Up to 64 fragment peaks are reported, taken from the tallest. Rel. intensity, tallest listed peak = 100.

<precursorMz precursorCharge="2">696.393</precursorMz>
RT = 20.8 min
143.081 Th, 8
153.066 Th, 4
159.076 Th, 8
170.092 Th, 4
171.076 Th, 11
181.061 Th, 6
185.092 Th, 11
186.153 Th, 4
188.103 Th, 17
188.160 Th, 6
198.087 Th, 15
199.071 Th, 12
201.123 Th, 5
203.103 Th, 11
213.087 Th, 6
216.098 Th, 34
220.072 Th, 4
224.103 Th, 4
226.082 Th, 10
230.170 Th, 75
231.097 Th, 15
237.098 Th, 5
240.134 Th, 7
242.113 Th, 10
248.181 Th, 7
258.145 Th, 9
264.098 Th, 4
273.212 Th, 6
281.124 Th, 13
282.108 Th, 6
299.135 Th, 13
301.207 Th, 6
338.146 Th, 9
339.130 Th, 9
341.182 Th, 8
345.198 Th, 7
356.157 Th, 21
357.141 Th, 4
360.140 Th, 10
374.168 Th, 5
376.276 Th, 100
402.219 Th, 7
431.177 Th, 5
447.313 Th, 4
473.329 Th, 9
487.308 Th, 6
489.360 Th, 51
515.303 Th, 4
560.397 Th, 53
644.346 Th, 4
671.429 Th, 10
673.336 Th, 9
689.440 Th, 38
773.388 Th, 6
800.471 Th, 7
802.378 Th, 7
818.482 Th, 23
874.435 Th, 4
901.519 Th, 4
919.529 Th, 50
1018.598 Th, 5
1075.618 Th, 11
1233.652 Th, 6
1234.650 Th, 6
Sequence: [+229.1629]-AQEDELTK[+229.1629], probability 85%
Formula: C54[13C]8H104N12[15N]2O21; Explained intensity: 24%; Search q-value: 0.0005; Protein: Formin 1 (Fmn1, D4A4Y9); Protein positions: 1108-1115; Protein's organism: Rattus norvegicus; Neutral mass: 1390.771 Da; Residues whose order the peaks leave open: Q2-D4, L6-T7
Labelled peaks: 230.170: whole tag; 273.212: a1; 301.207: b1; 376.276: y1; 673.336: b4; 802.378: b5

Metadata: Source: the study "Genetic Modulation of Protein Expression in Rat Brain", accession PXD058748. This one is from Rattus norvegicus. Recorded for this sample: material: whole brain. The peptides result from digestion with trypsin. Setup: Orbitrap Fusion, HCD.